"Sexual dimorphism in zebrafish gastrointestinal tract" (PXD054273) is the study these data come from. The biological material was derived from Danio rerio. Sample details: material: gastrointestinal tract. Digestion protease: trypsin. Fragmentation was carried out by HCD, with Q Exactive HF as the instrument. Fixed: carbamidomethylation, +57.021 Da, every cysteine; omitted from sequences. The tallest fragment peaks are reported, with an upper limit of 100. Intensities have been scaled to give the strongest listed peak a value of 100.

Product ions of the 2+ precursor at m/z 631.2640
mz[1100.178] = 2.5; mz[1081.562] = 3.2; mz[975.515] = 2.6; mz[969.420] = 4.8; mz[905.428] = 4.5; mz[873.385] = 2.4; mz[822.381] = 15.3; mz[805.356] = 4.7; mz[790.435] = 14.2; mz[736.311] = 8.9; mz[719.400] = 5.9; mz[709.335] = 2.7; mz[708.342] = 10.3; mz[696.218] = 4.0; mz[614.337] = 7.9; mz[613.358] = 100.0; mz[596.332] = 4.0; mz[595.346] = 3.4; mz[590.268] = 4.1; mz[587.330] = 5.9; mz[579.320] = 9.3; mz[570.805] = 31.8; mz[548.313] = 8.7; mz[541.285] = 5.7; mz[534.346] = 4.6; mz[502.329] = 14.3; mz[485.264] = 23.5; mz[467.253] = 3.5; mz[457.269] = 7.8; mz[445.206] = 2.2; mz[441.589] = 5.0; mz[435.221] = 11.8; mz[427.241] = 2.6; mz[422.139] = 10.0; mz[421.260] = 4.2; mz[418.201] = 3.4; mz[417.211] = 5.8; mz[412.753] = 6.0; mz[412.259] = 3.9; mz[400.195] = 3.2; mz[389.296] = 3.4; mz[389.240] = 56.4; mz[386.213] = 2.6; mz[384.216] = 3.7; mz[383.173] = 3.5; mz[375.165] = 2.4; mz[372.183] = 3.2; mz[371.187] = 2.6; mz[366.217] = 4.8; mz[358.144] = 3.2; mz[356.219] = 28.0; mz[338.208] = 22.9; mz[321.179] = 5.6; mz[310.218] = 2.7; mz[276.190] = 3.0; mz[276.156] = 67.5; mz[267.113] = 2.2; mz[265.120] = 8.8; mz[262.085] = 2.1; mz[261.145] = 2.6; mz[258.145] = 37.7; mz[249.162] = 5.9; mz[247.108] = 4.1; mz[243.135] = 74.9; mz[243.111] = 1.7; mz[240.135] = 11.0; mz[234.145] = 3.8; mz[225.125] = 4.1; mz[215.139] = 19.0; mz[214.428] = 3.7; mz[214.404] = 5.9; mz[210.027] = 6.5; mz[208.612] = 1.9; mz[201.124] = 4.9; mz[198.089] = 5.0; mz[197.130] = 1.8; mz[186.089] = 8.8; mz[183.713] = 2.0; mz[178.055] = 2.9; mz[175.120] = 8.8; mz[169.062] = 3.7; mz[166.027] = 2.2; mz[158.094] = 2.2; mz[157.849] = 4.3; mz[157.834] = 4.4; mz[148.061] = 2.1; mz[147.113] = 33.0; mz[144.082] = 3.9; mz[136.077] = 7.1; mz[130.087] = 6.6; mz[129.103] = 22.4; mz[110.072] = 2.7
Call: EYM[Oxidation]NCINSSK
Estimated probability: 99%
Lower-ranked matches: none in contention
PTMs: oxidation on M3
Chemical formula: C50H80N14O20S2
Mass error: +1.6 ppm
Intensity explained: 18%
Source protein: Coiled-coil-helix-coiled-coil-helix domain containing 6b isoform X1 (chchd6b, A0A8M2BFY9)
Position in protein: 216-225
Taxon: Danio rerio
Neutral mass: 1260.513 Da
Residues the ladder does not order: E1-Y2
Explained peaks:
- y1, 147.113
- y2, 234.145
- y3, 321.179
- y4, 435.221
- y5, 548.313
- y6, 708.342
- y7, 822.381
- y8, 969.420
- y1-H2O, 129.103
- y1-NH3, 130.087
- y4-H2O, 417.211
- y4-NH3, 418.201
- y7-NH3, 805.356
- b3-H2O, 422.139
- b5-H2O, 696.218
- a2, 265.120
- immonium Y, 136.077